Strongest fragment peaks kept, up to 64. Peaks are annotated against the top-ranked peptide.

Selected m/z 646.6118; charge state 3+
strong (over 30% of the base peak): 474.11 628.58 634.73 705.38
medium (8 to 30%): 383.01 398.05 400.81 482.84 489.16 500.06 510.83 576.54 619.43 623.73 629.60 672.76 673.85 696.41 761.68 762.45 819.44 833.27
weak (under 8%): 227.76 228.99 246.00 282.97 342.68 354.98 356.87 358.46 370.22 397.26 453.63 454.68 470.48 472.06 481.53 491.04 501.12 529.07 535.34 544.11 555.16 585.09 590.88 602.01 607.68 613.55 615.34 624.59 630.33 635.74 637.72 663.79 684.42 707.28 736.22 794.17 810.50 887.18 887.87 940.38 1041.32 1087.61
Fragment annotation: 489.16 y5 | 576.54 y6 +S | 833.27 y8 +QE | 623.73 y11^2 +HEM[Oxidation] | 761.68 y13^2 +LY | 819.44 y14^2 +D | 529.07 b5 | 696.41 y12-H2O^2 | 398.05 b4-H2O | 940.38 b8-H2O | 672.76 b11-H2O^2 | 705.38 y7 or y12^2
Call: EGNDLYHEM[Oxidation]QESGVGEK
Match probability: 0.99
Formula: C79H120N22O33S
Calculated monoisotopic mass: 1936.8109 Da
Intensity explained: 39%
Bonds covered: 7 of 16
From protein: ATP synthase subunit beta (atpD, A0A2T5IN88)
Residues: 196-212
Taxon: Trichococcus patagoniensis
Neutral mass: 1936.814 Da

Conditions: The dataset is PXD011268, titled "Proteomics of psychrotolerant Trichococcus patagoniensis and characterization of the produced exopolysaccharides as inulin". The specimen is from Trichococcus patagoniensis. Sample details: strain: DSM 18806T; material: cells; treatment: growth at 30 °C; extract: French press lysate, in-gel tryptic digest; fraction: gel slice b. Digestion protease: trypsin. Recorded with CID fragmentation (instrument: LTQ Orbitrap). Fragments were measured at unit resolution, so match them within 0.5 m/z.